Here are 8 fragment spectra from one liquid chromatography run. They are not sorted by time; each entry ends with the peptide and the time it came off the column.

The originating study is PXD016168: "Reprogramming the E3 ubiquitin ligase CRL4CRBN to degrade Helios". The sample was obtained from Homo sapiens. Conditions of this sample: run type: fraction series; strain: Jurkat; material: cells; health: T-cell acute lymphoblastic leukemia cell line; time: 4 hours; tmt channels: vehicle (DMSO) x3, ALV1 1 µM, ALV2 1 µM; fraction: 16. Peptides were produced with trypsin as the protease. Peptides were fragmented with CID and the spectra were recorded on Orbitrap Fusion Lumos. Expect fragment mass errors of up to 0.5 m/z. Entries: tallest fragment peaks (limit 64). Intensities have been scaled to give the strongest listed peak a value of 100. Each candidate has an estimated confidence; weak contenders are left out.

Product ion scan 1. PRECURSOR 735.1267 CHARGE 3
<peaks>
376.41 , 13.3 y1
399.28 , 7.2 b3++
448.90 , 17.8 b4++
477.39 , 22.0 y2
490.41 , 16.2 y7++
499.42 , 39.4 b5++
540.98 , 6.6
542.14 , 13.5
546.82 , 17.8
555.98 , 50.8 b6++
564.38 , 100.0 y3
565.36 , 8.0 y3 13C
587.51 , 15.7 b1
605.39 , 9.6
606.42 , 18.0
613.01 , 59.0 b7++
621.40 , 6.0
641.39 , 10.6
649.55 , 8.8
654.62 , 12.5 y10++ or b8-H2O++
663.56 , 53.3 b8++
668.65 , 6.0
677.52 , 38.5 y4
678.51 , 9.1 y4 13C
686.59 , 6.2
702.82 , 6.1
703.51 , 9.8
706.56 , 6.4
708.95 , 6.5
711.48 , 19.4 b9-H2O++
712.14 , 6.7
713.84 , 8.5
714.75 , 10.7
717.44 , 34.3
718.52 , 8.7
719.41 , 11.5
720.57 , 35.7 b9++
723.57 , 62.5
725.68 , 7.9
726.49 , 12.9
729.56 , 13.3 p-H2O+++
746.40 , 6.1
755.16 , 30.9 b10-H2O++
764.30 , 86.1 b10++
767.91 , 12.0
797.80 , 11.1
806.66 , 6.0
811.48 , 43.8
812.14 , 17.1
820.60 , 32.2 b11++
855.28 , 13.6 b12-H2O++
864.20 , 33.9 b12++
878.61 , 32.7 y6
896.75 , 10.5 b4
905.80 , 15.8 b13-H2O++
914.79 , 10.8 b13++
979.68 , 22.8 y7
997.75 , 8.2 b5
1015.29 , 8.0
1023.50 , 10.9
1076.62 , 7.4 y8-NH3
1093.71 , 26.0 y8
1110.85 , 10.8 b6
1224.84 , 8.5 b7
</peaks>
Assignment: (+229.16)-K(+229.16)PIVTINTNSISTK(+229.16)
Reliability: 0.99
Also possible: none
RT (min): 95.6

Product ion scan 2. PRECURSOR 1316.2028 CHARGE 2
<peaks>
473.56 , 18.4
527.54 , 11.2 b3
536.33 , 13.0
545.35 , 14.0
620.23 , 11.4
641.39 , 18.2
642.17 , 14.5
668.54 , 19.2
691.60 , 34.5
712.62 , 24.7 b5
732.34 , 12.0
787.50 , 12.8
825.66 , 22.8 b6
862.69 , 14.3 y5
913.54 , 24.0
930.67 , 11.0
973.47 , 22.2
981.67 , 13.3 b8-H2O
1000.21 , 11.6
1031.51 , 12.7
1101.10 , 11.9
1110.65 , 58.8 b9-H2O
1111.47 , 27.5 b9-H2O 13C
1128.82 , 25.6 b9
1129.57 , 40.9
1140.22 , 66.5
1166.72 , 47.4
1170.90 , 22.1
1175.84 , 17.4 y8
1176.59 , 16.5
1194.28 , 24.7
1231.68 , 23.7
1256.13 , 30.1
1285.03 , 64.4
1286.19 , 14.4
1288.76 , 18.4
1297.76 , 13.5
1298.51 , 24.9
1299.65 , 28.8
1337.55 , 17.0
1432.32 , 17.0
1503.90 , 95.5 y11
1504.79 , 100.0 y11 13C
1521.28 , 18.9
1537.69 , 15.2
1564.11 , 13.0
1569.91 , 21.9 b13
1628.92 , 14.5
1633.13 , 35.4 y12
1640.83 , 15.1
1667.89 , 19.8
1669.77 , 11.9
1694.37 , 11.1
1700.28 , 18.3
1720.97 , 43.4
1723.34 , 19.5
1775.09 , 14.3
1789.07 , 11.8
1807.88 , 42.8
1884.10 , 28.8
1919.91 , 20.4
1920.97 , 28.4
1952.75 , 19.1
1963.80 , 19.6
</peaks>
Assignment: (+229.16)-IIANALSSEPAC(+57.02)LAEIEEDK(+229.16)
Reliability: 0.99
Also possible: none
RT (min): 187.8

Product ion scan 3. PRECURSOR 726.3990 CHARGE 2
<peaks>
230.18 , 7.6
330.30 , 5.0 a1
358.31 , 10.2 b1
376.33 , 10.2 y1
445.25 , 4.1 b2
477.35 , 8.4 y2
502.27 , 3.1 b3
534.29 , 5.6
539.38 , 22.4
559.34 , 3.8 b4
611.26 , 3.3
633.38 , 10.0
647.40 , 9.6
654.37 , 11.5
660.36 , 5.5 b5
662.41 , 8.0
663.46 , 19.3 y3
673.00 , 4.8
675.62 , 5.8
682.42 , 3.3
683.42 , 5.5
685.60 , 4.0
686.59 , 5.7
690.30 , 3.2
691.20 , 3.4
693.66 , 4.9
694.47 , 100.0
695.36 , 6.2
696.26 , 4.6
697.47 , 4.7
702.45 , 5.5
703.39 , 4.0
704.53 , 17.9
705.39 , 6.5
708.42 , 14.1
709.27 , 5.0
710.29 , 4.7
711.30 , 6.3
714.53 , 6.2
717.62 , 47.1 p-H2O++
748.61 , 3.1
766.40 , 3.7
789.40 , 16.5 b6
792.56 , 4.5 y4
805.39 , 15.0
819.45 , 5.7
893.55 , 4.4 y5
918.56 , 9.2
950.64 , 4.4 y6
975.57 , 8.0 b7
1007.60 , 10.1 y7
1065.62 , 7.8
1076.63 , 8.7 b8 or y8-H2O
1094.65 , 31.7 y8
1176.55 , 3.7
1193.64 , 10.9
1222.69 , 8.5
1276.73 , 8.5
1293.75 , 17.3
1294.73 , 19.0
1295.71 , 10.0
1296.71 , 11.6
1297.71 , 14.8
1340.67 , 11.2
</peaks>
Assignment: (+229.16)-QSGGTEWTK(+229.16)
Reliability: 0.99
Also possible: none
RT (min): 36.9

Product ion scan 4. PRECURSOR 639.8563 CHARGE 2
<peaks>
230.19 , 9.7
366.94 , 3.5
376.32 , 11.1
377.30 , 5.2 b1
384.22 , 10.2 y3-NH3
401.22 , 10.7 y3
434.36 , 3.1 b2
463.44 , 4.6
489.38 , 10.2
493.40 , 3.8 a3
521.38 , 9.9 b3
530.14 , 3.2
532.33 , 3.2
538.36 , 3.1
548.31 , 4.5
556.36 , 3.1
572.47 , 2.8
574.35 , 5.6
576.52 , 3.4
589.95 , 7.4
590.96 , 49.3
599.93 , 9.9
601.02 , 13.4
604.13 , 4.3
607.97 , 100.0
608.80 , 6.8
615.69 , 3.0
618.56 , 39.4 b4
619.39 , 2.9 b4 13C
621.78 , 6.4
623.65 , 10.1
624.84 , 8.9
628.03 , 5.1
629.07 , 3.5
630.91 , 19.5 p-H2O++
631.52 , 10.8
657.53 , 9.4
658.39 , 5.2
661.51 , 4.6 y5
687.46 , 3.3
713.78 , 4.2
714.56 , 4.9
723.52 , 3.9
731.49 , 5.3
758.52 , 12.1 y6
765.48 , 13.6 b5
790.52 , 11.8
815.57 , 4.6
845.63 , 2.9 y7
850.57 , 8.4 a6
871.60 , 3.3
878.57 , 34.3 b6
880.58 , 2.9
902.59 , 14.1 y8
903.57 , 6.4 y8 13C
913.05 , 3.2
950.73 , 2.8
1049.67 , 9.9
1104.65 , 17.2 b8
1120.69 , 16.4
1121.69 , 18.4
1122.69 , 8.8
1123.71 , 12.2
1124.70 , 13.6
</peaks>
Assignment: (+229.16)-FGSPFIPER
Reliability: 0.99
Also possible: none
RT (min): 109.1

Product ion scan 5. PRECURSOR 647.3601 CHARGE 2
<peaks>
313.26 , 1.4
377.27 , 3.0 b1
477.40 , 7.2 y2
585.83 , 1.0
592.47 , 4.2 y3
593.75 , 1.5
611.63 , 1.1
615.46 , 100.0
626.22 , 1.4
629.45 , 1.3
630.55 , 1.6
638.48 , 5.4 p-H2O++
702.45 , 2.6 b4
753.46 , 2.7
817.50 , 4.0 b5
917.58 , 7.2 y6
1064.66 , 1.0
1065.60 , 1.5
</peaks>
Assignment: (+229.16)-M(+15.99)PLDDTK(+229.16)
Reliability: 0.99
Also possible: none
RT (min): 32.5

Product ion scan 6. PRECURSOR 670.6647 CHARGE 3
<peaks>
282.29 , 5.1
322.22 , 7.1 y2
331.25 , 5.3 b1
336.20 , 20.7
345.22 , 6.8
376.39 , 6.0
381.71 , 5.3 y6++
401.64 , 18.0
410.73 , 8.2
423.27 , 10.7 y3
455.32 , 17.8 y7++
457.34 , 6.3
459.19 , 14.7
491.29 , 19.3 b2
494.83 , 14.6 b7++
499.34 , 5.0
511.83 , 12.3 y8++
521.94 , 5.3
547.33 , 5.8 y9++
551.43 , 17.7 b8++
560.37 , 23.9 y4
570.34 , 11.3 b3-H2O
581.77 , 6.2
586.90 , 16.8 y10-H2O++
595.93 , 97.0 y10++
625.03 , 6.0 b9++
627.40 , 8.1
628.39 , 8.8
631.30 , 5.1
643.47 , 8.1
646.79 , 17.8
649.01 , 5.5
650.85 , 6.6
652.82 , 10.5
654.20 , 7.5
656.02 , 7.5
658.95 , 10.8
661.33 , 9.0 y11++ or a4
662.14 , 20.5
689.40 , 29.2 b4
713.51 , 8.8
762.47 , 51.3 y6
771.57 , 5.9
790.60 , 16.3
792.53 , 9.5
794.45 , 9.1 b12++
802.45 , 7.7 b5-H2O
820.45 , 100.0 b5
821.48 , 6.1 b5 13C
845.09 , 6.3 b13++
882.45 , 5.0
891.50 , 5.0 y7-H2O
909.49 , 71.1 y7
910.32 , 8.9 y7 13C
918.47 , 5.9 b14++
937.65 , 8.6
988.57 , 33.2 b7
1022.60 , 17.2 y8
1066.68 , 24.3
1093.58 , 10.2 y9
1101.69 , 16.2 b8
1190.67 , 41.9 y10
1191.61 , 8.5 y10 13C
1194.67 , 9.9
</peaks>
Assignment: (+229.16)-TC(+57.02)PTMPALFSDHTFR
Reliability: 0.99
Also possible: none
RT (min): 119.0

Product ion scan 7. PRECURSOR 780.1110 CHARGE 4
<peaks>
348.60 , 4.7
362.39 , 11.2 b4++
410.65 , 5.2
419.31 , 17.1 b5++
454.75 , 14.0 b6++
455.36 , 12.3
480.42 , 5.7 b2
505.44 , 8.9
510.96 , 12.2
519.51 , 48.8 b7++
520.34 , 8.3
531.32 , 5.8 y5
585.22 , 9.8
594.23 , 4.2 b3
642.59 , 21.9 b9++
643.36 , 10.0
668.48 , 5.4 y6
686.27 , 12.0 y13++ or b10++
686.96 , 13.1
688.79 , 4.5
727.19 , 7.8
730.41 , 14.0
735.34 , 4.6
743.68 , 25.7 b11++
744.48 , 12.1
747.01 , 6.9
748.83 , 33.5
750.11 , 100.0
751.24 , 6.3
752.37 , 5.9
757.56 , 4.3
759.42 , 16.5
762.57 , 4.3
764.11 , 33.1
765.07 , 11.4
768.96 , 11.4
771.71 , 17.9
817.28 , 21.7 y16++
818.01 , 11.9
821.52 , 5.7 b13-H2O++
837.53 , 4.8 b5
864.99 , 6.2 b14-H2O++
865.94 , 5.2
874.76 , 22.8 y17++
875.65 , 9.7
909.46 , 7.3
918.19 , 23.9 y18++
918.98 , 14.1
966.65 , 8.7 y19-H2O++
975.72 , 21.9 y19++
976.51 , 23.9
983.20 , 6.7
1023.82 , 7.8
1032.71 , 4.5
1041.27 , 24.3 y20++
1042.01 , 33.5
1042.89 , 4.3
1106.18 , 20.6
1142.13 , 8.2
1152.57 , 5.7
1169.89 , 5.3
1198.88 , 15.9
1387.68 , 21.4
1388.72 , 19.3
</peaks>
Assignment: (+229.16)-LHNENAEMDSDSSSSGTETDLHGSLRV
Reliability: 0.99
Also possible: none
RT (min): 51.2

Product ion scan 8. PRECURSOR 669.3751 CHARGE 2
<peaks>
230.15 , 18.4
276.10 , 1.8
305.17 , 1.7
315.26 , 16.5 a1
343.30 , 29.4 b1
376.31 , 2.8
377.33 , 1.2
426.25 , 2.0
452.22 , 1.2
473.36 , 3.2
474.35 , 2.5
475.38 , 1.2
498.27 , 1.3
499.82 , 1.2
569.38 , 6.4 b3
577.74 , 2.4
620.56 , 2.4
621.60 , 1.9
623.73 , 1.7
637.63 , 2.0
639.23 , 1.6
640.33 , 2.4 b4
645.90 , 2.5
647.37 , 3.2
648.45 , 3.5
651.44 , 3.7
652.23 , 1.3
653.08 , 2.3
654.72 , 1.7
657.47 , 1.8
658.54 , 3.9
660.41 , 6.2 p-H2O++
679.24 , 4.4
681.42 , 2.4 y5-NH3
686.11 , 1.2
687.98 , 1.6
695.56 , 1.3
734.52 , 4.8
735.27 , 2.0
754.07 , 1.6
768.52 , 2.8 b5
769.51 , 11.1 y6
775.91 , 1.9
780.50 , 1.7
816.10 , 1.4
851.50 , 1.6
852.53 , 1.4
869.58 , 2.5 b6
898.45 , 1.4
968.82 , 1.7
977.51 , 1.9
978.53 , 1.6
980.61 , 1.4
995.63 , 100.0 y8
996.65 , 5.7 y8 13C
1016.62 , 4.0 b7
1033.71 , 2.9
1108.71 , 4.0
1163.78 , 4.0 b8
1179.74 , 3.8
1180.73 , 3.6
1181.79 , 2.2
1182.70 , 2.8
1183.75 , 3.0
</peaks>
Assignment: (+229.16)-IPEAQTFFR
Reliability: 0.99
Also possible: none
RT (min): 123.5